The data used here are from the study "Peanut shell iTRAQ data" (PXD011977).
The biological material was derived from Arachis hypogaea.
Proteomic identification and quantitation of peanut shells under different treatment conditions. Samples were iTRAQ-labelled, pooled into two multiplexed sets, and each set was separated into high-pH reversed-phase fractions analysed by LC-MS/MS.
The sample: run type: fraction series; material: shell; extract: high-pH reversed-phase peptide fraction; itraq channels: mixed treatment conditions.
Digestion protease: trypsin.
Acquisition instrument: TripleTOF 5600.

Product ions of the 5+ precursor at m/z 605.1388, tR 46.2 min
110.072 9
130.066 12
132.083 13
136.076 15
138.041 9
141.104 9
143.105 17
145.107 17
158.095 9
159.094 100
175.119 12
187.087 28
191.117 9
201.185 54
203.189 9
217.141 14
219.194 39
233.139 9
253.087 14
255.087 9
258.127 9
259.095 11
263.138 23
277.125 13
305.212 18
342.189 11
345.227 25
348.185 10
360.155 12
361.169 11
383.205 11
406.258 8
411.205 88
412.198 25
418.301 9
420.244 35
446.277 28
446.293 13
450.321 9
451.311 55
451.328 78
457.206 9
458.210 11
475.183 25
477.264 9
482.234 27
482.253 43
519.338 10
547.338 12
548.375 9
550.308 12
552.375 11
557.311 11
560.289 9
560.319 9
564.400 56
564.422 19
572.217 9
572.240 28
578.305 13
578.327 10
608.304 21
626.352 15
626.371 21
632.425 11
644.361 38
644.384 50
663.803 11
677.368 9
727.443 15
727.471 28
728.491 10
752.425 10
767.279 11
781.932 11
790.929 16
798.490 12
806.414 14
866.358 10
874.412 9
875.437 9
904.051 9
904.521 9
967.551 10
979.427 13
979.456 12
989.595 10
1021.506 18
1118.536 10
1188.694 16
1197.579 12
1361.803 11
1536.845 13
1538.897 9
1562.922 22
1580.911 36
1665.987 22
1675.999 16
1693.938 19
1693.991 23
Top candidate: [iTRAQ8plex]-DGTVELLRPPPTIIPPFDDPTTGLR (confidence 0.99)
Elemental formula: C130[13C]7H221N34[15N]O41; Error: +2.9 ppm; Explained intensity: 28%; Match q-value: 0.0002; From protein: Alpha/beta hydrolase fold-3 domain-containing protein (Ahy_B04g072611, A0A444ZNF3); Location: 22-46
Explained peaks:
y1-NH3: 158.095
y1: 175.119
intact tag: 305.212
y3: 345.227
PFD internal: 360.155
b1: 420.244
y4: 446.277
PFDD internal: 475.183
b2: 477.264
a3: 550.308
b3-H2O: 560.289
PPFDD internal: 572.240
b3: 578.305
y11++: 608.304
y6-H2O: 626.371
y6: 644.361
b4: 677.368
b12-H2O++: 781.932
b5: 806.414
y8: 874.412
b14++: 904.051
y9: 1021.506
y10: 1118.536
b8: 1188.694
y11-H2O: 1197.579
b12: 1580.911
a13: 1665.987
b13-H2O: 1675.999
b13: 1693.991